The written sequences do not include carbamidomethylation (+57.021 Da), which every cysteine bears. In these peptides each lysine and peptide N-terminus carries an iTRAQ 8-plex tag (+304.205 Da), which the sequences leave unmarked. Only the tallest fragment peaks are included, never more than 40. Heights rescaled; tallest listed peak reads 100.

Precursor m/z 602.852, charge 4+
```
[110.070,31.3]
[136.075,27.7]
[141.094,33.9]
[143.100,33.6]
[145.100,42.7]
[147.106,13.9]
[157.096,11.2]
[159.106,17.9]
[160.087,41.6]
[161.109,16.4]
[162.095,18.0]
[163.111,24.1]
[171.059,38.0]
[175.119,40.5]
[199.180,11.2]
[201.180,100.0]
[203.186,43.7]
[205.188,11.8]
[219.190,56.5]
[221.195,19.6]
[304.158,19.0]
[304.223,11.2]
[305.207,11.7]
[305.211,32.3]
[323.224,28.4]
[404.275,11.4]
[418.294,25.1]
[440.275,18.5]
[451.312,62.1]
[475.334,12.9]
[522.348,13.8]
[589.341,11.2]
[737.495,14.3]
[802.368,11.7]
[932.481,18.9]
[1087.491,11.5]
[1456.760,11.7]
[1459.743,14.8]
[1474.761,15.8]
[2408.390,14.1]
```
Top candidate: KLVIIEGDLERTEER
Confidence: highly likely
Monoisotopic mass: 2407.3896 Da
Share of listed intensity explained: 17%
Backbone bonds with an ion: 4 of 14
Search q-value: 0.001
Precursor neutral mass: 2407.379 Da
Ion assignments:
y1 175.119
y2 304.158
intact tag 305.211
b3(2+) 475.334
y6-NH3 802.368
y7 932.481
y9-NH3 1087.491
y12 1459.743
prec 2408.390

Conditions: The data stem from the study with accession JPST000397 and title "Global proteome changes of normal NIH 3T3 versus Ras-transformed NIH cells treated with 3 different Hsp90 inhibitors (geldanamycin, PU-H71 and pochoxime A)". Sample: Mus musculus. Proteins were subjected to digestion with trypsin. The peptides were measured on TripleTOF 5600.